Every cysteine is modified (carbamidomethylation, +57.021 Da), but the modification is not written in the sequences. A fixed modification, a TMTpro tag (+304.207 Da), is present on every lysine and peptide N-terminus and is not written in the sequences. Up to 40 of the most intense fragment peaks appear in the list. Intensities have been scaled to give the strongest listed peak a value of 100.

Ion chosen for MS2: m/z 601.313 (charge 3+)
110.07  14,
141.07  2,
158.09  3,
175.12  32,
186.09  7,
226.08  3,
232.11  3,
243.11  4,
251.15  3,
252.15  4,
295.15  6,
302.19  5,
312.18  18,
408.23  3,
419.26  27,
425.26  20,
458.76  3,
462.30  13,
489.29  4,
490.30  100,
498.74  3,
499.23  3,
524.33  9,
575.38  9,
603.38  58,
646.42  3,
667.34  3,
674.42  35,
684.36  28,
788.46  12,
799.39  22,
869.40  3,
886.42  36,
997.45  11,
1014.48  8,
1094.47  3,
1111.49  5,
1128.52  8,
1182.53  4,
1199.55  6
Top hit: NALANQSDCVLHR
P(correct): 99%
Alternatives: none
Modifications: only the fixed ones; Elemental formula: C68[13C]7H125N23[15N]2O24S; Calculated monoisotopic mass: 1800.9226 Da; Intensity explained: 95%; Protein: Anaphase-promoting complex subunit 7 (ANAPC7, Q9UJX3); Protein positions: 467-479; Species: Homo sapiens
Peak identities: 110.07 = immonium H | 158.09 = y(1)-NH3 | 175.12 = y(1) | 186.09 = int. AN | 243.11 = int. NQ | 251.15 = int. LH | 295.15 = y(2)-NH3 | 312.18 = y(2) | 408.23 = y(3)-NH3 | 419.26 = b(1) | 425.26 = y(3) | 462.30 = a(2) | 490.30 = b(2) | 498.74 = y(8)-H2O++ | 499.23 = y(8)-NH3++ | 524.33 = y(4) | 575.38 = a(3) | 603.38 = b(3) | 646.42 = a(4) | 667.34 = y(5)-NH3 | 674.42 = b(4) | 684.36 = y(5) | 788.46 = b(5) | 799.39 = y(6) | 869.40 = y(7)-NH3 | 886.42 = y(7) | 997.45 = y(8)-NH3 | 1014.48 = y(8) | 1111.49 = y(9)-NH3 | 1128.52 = y(9) | 1182.53 = y(10)-NH3 | 1199.55 = y(10)

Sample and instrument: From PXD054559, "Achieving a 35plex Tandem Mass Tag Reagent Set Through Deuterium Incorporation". Derived from Homo sapiens. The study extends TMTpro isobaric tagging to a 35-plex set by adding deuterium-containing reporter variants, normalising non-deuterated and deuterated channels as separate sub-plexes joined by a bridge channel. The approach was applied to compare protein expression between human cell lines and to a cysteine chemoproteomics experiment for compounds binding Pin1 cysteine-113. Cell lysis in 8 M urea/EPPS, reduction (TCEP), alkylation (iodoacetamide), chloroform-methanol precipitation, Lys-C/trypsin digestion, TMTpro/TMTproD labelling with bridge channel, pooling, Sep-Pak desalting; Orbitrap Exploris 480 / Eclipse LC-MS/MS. Experimental condition: material: cells. Protein digestion was performed with trypsin. Fragmentation = HCD.